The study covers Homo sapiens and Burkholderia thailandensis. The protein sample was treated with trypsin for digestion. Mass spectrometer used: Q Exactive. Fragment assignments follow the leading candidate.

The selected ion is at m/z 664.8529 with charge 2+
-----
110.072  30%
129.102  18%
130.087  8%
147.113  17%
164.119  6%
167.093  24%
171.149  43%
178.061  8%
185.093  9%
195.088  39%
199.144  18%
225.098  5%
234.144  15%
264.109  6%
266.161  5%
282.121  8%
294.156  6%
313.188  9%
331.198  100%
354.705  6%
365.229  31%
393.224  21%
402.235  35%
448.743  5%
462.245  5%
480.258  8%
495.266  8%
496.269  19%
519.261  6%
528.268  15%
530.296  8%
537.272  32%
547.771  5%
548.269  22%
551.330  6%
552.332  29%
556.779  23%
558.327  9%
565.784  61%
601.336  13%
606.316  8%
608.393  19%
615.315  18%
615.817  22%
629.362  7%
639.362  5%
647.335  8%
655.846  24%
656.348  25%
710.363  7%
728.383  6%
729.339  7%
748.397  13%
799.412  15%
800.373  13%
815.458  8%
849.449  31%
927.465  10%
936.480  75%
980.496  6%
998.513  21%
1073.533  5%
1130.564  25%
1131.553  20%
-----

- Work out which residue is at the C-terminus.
  K, lysine.

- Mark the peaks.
  147.113 [y1], 234.144 [y2], 331.198 [y3], 402.235 [y4], 530.296 [y5], 601.336 [y6], 748.397 [y7], 849.449 [y8], 936.480 [y9], 1073.533 [y10], 537.272 [y10²⁺], 1130.564 [y11], 565.784 [y11²⁺], 615.315 [y12²⁺], 199.144 [b2], 393.224 [b4], 480.258 [b5], 728.383 [b7], 799.412 [b8], 927.465 [b9], 998.513 [b10], 129.102 [y1-H2O], 130.087 [y1-NH3], 313.188 [y3-H2O], 528.268 [y10-H2O²⁺], 556.779 [y11-H2O²⁺], 606.316 [y12-H2O²⁺], 462.245 [b5-H2O], 710.363 [b7-H2O], 980.496 [b10-H2O], 171.149 [a2], 365.229 [a4], 655.846 [precursor-H2O²⁺], 656.348 [precursor-NH3²⁺], 167.093 [internal GH-CO], 185.093 [internal PS], 195.088 [internal GH], 225.098 [internal HS], 264.109 [internal GHS-H2O], 282.121 [internal GHS], 294.156 [internal VGH], 110.072 [H immonium], 615.817 [y12²⁺ 13C]

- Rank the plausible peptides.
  {"VVGHSTFAQAPSK": 0.99}